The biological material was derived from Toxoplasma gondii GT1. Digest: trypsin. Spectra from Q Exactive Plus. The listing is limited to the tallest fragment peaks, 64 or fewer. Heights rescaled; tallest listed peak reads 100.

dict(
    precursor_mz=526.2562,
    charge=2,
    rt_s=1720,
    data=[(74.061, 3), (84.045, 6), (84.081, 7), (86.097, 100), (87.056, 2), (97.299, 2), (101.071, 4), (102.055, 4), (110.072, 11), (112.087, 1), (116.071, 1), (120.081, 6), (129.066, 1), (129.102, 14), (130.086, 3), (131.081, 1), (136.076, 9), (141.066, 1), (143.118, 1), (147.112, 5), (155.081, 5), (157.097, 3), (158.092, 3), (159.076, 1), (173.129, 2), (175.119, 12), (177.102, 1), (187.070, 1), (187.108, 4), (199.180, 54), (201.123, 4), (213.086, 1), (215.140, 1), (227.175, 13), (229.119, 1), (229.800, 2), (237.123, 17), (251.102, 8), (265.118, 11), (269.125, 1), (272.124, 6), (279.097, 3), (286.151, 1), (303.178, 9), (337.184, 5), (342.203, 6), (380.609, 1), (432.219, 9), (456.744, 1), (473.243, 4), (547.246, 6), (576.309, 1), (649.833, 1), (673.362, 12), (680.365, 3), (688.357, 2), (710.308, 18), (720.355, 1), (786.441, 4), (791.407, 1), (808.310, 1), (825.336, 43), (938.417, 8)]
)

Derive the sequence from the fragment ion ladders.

The precursor sits at m/z 526.2562 with charge 2+, so the neutral mass is 1050.498 Da.

y ions, from the C-terminus, starting at water plus a proton (19.018):
y1 175.119: +156.101 = R
y2 303.178: +128.059 = Q
y3 432.219: +129.041 = E
y4 547.246: +115.027 = D
y5 710.308: +163.062 = Y
y6 825.336: +115.028 = D
y7 938.417: +113.081 = L/I
Beyond the last y ion, up to the whole peptide (MH+): 113.09 = L/I

b series, reading in from the N-terminus, initial value a proton (1.007):
b2 227.175: +226.168 = possibly L/I + L/I
b3 342.203: +115.028 = D

LLDYDEQR, calculated mass 1050.498 Da, is the peptide that was matched. The steps do not tell L from I, so the letters chosen there are not shown by the ladders.

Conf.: near certain
Identified fragments: Imm-E-H2O = 84.045, Imm-L/I = 86.097, Imm-Q = 101.071, Imm-E = 102.055, Imm-R-NH3 = 112.087, Imm-Y = 136.076, y1-NH3 = 158.092, y1 = 175.119, a2 = 199.180, int. LD-CO = 201.123, b2 = 227.175, int. LD = 229.119, int. DY-CO = 251.102, y4-H2O^2+ = 265.118, int. DY = 279.097, y2-NH3 = 286.151, y2 = 303.178, b3 = 342.203, y3 = 432.219, y4 = 547.246, y5 = 710.308, y6-NH3 = 808.310, y6 = 825.336, y7 = 938.417